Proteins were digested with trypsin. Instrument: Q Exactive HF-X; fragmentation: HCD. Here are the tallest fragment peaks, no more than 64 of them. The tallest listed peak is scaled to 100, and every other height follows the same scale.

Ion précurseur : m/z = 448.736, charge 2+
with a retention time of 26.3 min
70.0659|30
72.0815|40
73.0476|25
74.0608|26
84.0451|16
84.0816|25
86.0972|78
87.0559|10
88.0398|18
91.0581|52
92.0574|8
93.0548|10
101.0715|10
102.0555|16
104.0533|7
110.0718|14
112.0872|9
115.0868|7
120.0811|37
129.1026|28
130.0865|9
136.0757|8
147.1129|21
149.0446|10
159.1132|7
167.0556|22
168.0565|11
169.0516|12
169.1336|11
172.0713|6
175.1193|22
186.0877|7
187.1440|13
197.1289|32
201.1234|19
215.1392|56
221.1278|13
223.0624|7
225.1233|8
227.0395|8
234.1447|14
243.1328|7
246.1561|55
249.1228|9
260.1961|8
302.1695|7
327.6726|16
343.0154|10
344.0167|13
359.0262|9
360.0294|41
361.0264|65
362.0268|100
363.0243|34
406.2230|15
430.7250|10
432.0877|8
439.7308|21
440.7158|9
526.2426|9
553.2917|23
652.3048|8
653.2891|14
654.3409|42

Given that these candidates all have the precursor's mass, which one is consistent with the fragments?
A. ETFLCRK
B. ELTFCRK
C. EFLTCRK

B

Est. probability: 90%
Assigned peaks:
m/z 147.1129: y1
m/z 406.2230: y3
m/z 553.2917: y4
m/z 654.3409: y5
m/z 327.6726: y5^2
m/z 243.1328: b2
m/z 129.1026: y1-18
m/z 130.0865: y1-17
m/z 225.1233: b2-18
m/z 102.0555: a1
m/z 215.1392: a2
m/z 439.7308: precursor-18^2
m/z 74.0608: T immonium
m/z 84.0451: E-18 immonium
m/z 84.0816: K-17 immonium
m/z 86.0972: L/I immonium
m/z 112.0872: R-17 immonium
m/z 120.0811: F immonium